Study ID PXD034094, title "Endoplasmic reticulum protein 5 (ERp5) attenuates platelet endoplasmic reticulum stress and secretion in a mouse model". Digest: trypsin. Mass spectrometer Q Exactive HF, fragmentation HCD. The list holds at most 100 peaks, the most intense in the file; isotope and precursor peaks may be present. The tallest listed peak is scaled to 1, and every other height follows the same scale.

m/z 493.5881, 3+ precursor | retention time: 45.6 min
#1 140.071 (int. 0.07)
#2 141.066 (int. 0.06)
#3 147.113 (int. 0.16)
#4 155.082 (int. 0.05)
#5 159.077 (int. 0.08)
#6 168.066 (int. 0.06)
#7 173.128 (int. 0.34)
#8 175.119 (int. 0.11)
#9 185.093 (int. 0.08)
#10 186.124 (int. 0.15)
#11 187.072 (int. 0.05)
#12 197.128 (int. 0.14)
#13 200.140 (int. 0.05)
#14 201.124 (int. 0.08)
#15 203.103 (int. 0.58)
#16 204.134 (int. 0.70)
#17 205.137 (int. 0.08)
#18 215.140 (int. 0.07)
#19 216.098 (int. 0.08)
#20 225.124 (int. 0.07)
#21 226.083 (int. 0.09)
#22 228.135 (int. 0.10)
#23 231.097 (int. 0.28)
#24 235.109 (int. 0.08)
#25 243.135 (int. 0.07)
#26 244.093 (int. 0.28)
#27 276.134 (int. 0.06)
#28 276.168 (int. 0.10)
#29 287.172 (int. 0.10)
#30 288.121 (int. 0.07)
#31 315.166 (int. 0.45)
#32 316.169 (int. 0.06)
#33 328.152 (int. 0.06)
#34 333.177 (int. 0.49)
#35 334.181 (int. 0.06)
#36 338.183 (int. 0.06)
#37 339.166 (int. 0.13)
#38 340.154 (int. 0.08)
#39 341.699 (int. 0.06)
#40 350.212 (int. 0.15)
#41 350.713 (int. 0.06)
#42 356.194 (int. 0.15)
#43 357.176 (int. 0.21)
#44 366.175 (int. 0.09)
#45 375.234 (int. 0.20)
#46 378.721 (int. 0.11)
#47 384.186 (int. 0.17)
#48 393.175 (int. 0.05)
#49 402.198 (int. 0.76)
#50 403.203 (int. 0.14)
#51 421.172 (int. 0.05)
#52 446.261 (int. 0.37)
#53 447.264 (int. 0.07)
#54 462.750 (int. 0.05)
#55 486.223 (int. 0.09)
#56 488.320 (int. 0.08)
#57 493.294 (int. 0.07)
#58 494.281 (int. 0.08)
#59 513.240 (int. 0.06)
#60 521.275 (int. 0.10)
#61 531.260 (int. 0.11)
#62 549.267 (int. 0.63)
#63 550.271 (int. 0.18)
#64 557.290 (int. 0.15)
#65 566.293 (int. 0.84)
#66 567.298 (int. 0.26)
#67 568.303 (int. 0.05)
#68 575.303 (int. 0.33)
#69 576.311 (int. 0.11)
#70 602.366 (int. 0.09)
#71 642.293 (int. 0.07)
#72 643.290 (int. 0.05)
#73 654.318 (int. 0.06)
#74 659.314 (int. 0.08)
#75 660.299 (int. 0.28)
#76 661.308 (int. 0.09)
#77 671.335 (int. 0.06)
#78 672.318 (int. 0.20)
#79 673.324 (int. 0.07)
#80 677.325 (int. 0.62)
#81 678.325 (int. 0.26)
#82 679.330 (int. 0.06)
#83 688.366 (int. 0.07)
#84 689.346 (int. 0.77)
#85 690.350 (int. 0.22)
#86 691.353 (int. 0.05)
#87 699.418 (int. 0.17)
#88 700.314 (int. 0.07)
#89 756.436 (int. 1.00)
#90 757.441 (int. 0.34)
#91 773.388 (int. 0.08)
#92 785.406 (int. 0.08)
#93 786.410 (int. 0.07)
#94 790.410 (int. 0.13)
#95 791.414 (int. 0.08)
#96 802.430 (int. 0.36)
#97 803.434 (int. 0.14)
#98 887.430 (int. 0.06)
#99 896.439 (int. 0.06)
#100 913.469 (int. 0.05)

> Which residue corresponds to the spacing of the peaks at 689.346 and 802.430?
The spacing of 113.084 matches leucine or isoleucine (L/I), whose residue mass is 113.084.

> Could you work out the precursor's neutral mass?
1477.742 Da. Working: subtract the proton mass 1.00728 from the m/z, then multiply by 3.

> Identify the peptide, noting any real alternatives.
{"KGTDFQLNQ(deam)LEGK": "99%"}

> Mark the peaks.
147.113 is y(1) | 204.134 is y(2) | 333.177 is y(3) | 446.261 is y(4) | 575.303 is y(5) | 689.346 is y(6) | 802.430 is y(7) | 186.124 is b(2) | 287.172 is b(3) | 402.198 is b(4) | 549.267 is b(5) | 677.325 is b(6) | 339.166 is b(6)++ | 790.410 is b(7) | 315.166 is y(3)-H2O | 557.290 is y(5)-H2O | 671.335 is y(6)-H2O | 672.318 is y(6)-NH3 | 785.406 is y(7)-NH3 | 913.469 is y(8)-NH3 | 384.186 is b(4)-H2O | 531.260 is b(5)-H2O | 659.314 is b(6)-H2O | 660.299 is b(6)-NH3 | 773.388 is b(7)-NH3 | 887.430 is b(8)-NH3 | 521.275 is a(5) | 141.066 is int(GT-H2O) | 159.077 is int(GT) | 187.072 is int(EG) | 200.140 is int(LN-CO) | 215.140 is int(Q(deam)L-CO) | 216.098 is int(NQ(deam)-CO) | 228.135 is int(LN) | 243.135 is int(Q(deam)L) | 244.093 is int(NQ(deam)) | 276.134 is int(FQ) | 356.194 is int(QLN) | 357.176 is int(LNQ(deam)) | 421.172 is int(GTDF) | 486.223 is int(NQ(deam)LE) | 205.137 is y(2) isotope | 316.169 is y(3)-H2O isotope | 334.181 is y(3) isotope | 403.203 is b(4) isotope | 447.264 is y(4) isotope | 550.271 is b(5) isotope | 576.311 is y(5) isotope | 661.308 is b(6)-NH3 isotope | 673.324 is y(6)-NH3 isotope | 678.325 is b(6) isotope | 679.330 is b(6) 2nd isotope | 690.350 is y(6) isotope | 691.353 is y(6) 2nd isotope | 786.410 is y(7)-NH3 isotope | 791.414 is b(7) isotope | 803.434 is y(7) isotope

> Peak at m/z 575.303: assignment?
m/z 575.303 = y(5); the last 5 residues (QLEGK), charge 1+.

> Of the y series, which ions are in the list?
y1, y2, y3, y4, y5, y6 and y7.

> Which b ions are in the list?
b2, b3, b4, b5, b6 and b7.

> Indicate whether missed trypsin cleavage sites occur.
1, located after K1.